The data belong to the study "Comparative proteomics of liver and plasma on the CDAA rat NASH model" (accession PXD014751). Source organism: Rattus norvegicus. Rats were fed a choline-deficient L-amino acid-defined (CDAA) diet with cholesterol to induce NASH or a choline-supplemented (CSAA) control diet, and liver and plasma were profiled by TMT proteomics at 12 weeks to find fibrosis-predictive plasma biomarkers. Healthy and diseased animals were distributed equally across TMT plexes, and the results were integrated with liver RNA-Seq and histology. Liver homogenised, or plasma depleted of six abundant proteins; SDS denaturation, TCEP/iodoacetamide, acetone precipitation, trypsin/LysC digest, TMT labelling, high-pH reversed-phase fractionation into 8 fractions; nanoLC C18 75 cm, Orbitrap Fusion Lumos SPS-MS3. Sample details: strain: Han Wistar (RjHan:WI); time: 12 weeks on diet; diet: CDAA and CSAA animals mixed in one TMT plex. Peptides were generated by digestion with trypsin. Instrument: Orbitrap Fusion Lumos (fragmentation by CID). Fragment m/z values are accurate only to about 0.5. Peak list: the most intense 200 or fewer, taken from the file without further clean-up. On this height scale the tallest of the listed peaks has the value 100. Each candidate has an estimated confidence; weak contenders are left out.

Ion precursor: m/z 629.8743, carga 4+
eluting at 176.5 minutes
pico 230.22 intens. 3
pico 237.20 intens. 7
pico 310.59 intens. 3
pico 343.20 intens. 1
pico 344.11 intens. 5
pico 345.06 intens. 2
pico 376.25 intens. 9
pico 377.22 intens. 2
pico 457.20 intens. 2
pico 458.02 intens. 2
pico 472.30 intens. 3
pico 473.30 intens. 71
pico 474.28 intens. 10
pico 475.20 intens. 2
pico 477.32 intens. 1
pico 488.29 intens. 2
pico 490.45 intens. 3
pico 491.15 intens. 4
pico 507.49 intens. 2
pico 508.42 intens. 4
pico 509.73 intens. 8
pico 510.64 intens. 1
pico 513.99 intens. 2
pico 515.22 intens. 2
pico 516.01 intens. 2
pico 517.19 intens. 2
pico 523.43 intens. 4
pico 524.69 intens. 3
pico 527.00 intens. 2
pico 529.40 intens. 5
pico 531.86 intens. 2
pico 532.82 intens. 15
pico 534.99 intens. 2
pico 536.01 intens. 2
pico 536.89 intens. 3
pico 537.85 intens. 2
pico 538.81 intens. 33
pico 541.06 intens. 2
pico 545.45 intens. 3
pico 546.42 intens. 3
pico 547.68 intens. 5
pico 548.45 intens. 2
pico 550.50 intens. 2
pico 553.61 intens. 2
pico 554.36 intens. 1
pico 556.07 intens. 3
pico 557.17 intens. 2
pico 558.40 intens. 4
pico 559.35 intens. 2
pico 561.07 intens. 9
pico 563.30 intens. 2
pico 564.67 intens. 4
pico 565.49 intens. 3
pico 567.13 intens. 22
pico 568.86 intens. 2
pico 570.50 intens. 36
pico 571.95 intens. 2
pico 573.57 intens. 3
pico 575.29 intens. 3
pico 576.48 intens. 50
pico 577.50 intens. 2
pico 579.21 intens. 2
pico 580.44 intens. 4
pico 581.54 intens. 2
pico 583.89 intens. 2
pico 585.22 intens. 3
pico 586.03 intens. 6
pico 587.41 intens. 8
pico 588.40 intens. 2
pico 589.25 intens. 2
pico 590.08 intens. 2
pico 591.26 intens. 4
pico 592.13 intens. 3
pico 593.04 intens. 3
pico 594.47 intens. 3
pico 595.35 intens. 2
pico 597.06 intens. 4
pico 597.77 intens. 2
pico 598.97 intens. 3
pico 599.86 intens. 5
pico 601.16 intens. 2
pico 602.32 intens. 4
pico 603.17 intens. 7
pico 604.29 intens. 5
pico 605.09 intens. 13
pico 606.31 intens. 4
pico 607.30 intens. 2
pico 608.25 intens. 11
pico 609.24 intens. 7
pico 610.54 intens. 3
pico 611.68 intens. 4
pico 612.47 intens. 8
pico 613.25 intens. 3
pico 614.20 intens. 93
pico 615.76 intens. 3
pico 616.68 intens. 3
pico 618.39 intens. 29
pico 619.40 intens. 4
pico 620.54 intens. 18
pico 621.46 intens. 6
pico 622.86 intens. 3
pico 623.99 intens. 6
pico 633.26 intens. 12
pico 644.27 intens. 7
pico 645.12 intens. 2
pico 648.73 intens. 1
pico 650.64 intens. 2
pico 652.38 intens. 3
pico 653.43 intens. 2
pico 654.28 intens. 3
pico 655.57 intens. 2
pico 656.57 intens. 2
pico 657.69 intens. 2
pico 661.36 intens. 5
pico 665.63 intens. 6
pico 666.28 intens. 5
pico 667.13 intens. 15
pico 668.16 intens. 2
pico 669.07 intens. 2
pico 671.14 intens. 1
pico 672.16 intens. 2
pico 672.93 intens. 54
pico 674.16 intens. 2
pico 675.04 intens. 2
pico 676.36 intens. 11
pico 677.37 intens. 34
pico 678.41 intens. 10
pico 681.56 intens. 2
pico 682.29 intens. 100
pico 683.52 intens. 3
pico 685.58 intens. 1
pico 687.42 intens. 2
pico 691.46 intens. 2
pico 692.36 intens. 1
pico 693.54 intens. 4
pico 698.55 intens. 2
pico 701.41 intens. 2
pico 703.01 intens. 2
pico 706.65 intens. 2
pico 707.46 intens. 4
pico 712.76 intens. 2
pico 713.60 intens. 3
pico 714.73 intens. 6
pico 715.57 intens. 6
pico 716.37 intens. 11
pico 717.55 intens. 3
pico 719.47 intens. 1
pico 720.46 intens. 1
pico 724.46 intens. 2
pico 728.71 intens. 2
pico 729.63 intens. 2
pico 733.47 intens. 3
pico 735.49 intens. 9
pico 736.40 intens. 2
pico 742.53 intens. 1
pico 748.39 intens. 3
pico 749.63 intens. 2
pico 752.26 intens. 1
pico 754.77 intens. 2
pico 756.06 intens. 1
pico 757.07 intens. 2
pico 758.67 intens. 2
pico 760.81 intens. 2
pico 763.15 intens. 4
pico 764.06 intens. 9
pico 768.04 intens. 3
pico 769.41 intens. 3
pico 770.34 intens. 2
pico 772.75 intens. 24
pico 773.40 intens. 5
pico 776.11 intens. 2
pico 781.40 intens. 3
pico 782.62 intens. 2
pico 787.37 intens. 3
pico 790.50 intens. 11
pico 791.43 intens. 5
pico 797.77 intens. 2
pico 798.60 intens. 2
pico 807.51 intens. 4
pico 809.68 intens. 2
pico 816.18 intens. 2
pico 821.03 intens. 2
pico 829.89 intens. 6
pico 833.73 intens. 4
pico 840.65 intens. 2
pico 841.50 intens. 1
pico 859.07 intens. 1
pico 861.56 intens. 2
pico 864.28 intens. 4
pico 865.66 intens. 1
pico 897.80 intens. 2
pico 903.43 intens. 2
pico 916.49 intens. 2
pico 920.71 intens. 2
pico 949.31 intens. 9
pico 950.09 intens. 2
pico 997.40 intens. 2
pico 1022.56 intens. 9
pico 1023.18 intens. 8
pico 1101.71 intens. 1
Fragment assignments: 682.29: b14+++, 614.20: b12+++, 473.30: y2, 576.48: b11+++, 677.37: y4, 538.81: b10+++, 620.54: y3, 667.13: b7++, 633.26: b13+++, 790.50: y5, 716.37: b4-H2O, 678.41: y4 isotope, 474.28: y2 isotope, 764.06: b9++, 1022.56: b14++, 949.31: b13++, 376.25: y1, 735.49: b8++, 587.41: b3, 621.46: y3 isotope, 791.43: y5 isotope, 472.30: b2, 717.55: b4-H2O isotope, 377.22: y1 isotope, 588.40: b3 isotope
Ranked matches:
1. [TMT6plex]-LEDFK[TMT6plex]LQHGSILGFPK[TMT6plex] - high, 99%
Theoretical neutral mass: 2515.4771 Da
Precursor error: -3.6 ppm
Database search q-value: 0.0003
Protein's organism: Rattus norvegicus
Neutral mass: 2515.468 Da